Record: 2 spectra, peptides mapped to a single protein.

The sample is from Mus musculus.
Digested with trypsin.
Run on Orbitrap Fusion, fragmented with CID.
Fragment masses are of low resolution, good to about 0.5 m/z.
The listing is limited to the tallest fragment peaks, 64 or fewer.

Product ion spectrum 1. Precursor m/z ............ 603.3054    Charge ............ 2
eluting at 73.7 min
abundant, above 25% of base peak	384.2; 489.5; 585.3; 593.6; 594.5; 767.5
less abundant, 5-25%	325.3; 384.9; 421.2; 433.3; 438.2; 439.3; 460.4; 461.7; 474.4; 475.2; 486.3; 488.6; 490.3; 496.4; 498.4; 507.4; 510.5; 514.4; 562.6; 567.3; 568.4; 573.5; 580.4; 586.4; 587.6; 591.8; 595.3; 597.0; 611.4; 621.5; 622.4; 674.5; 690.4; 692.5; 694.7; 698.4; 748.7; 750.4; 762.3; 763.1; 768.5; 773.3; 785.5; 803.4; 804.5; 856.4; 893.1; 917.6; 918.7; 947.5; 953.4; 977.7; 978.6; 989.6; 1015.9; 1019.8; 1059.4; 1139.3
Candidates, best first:
* VSYASLADVDR[Label:13C(6)15N(4)]	99%
Fragment annotation: 514.4 y4, 585.3 y5, 698.4 y6, 785.5 y7, 856.4 y8, 510.5 y9^2, 421.2 b4, 621.5 b6, 692.5 b7, 496.4 y4-H2O, 567.3 y5-H2O, 568.4 y5-NH3, 767.5 y7-H2O, 674.5 b7-H2O, 594.5 parent-H2O^2, 586.4 y5 M+1, 768.5 y7-H2O M+1

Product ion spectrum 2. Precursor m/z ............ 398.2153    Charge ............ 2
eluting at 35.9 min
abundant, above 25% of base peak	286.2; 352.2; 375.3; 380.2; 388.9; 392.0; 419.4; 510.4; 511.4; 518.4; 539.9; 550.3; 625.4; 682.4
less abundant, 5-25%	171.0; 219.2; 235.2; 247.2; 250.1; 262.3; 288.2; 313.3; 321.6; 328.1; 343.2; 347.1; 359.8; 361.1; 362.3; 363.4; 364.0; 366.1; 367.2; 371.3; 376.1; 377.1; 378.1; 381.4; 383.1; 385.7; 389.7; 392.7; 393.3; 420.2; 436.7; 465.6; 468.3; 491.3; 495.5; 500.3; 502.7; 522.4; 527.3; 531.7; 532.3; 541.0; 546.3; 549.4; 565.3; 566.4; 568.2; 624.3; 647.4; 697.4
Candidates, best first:
* IGDPLDR[Label:13C(6)15N(4)]	90%
Fragment annotation: 510.4 y4, 625.4 y5, 682.4 y6, 286.2 b3, 511.4 y4 M+1

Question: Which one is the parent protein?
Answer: Mitochondrial 10-formyltetrahydrofolate dehydrogenase (Aldh1l2, Q8K009).

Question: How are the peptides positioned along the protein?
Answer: VSYASLADVDR (474-484), IGDPLDR (757-763).

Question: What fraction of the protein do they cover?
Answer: Coverage 2% (18/923 residues).